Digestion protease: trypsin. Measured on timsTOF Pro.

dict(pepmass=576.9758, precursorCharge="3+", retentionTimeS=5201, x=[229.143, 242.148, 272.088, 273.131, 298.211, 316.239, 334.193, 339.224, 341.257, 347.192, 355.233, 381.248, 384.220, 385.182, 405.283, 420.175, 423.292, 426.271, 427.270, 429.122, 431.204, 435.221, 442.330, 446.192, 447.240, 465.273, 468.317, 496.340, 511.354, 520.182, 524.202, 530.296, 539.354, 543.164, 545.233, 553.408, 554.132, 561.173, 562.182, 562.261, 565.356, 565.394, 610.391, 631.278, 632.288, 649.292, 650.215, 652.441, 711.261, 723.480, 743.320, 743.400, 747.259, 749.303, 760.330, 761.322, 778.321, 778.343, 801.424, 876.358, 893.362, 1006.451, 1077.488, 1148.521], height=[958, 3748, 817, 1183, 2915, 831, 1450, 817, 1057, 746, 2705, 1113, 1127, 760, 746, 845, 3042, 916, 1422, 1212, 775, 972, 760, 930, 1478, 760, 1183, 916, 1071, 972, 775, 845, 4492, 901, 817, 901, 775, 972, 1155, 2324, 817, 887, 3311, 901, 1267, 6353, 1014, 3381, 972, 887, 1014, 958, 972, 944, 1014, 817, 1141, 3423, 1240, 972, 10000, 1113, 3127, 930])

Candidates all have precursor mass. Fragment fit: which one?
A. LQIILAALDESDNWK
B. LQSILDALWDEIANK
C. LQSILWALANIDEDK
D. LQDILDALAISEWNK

Choice A (LQIILAALDESDNWK). The number of matched b and y ions is 13 for A, 1 for B, 1 for C and 2 for D.

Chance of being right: 0.99
Assignments:
893.362 → y(7)
649.292 → y(5)
242.148 → b(2)
778.343 → y(6)
652.441 → b(6)
1077.488 → y(9)
298.211 → internal ILA
355.233 → b(3)
562.261 → y(4)
447.240 → y(3)
468.317 → b(4)
1006.451 → y(8)
760.330 → y(6)-H2O
1148.521 → y(10)
631.278 → y(5)-H2O
723.480 → b(7)
545.233 → y(4)-NH3
761.322 → y(6)-NH3